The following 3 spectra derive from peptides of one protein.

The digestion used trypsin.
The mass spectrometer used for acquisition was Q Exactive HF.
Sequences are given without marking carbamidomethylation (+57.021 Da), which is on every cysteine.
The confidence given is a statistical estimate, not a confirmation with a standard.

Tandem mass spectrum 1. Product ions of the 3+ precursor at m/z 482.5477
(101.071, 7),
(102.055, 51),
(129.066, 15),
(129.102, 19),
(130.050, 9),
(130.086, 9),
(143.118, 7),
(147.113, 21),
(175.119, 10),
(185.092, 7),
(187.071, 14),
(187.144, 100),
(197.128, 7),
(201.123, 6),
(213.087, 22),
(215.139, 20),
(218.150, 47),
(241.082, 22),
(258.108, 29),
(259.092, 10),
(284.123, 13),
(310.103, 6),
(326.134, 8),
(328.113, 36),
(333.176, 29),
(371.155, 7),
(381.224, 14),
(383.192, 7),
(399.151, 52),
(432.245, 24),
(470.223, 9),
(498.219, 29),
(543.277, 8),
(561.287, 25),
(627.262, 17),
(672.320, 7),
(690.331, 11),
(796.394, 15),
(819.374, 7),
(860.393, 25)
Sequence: DPDAVEEEEVDAK
Chance of being right: 99%
Marked peaks:
m/z 102.055: imm. E
m/z 129.102: y1-H2O+
m/z 130.086: y1-NH3+
m/z 147.113: y1+
m/z 185.092: a2+
m/z 187.071: internal DA
m/z 201.123: y2-NH3+
m/z 213.087: b2+
m/z 218.150: y2+
m/z 241.082: internal EE-H2O
m/z 259.092: internal EE
m/z 284.123: internal PDA
m/z 310.103: b3-H2O+
m/z 328.113: b3+
m/z 333.176: y3+
m/z 371.155: a4+
m/z 383.192: internal PDAV
m/z 399.151: b4+
m/z 432.245: y4+
m/z 470.223: a5+
m/z 498.219: b5+
m/z 543.277: y5-H2O+
m/z 561.287: y5+
m/z 627.262: b6+
m/z 672.320: y6-H2O+
m/z 690.331: y6+
m/z 819.374: y7+

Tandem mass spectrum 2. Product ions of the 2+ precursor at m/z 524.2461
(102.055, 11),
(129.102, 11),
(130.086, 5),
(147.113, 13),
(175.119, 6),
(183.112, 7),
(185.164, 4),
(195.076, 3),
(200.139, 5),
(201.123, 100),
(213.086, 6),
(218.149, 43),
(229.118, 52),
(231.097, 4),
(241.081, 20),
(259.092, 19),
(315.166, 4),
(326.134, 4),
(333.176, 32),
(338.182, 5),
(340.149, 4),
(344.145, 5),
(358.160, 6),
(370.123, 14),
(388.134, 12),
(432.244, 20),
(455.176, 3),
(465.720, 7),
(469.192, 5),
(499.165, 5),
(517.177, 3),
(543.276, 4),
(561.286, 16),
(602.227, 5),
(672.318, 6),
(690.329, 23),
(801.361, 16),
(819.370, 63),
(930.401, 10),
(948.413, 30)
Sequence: VEEEEVDAK
Chance of being right: 99%
Marked peaks:
m/z 102.055: imm. E
m/z 129.102: y1-H2O+
m/z 130.086: y1-NH3+
m/z 147.113: y1+
m/z 200.139: y2-H2O+
m/z 201.123: a2+
m/z 218.149: y2+
m/z 229.118: b2+
m/z 231.097: internal EE-CO
m/z 241.081: internal EE-H2O
m/z 259.092: internal EE
m/z 315.166: y3-H2O+
m/z 326.134: internal EVD-H2O
m/z 333.176: y3+
m/z 340.149: b3-H2O+
m/z 344.145: internal EVD
m/z 358.160: b3+
m/z 370.123: internal EEE-H2O
m/z 388.134: internal EEE
m/z 432.244: y4+
m/z 469.192: b4-H2O+
m/z 517.177: internal EEEE
m/z 543.276: y5-H2O+
m/z 561.286: y5+
m/z 672.318: y6-H2O+
m/z 690.329: y6+
m/z 801.361: y7-H2O+
m/z 819.370: y7+
m/z 930.401: y8-H2O+
m/z 948.413: y8+

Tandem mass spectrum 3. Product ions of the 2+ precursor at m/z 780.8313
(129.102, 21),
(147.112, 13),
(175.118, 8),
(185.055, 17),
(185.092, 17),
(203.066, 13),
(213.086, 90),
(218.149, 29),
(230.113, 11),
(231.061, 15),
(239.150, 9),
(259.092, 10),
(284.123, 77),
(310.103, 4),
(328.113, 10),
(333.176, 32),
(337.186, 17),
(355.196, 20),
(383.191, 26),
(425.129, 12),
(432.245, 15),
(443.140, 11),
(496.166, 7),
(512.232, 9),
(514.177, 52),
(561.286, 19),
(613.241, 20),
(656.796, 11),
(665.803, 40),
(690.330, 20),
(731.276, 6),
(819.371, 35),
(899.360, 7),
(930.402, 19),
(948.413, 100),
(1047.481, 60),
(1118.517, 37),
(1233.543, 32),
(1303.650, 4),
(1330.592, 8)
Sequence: DDPDAVEEEEVDAK
Chance of being right: 99%
Marked peaks:
m/z 129.102: y1-H2O+
m/z 147.112: y1+
m/z 185.092: internal DP-CO
m/z 203.066: a2+
m/z 213.086: internal DP
m/z 218.149: y2+
m/z 231.061: b2+
m/z 259.092: internal EE
m/z 284.123: internal PDA
m/z 310.103: b3-H2O+
m/z 328.113: b3+
m/z 333.176: y3+
m/z 383.191: internal PDAV
m/z 425.129: b4-H2O+
m/z 432.245: y4+
m/z 443.140: b4+
m/z 496.166: b5-H2O+
m/z 512.232: internal PDAVE
m/z 514.177: b5+
m/z 561.286: y5+
m/z 613.241: b6+
m/z 656.796: y12-H2O++
m/z 665.803: y12++
m/z 690.330: y6+
m/z 819.371: y7+
m/z 930.402: y8-H2O+
m/z 948.413: y8+
m/z 1047.481: y9+
m/z 1118.517: y10+
m/z 1233.543: y11+
m/z 1330.592: y12+

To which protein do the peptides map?
carbonic anhydrase (CA2, C0IX24).

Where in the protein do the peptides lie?
DDPDAVEEEEVDAK (226-239), DPDAVEEEEVDAK (227-239), VEEEEVDAK (231-239).

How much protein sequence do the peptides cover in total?
The protein has 316 residues and they cover 14 of them (4%).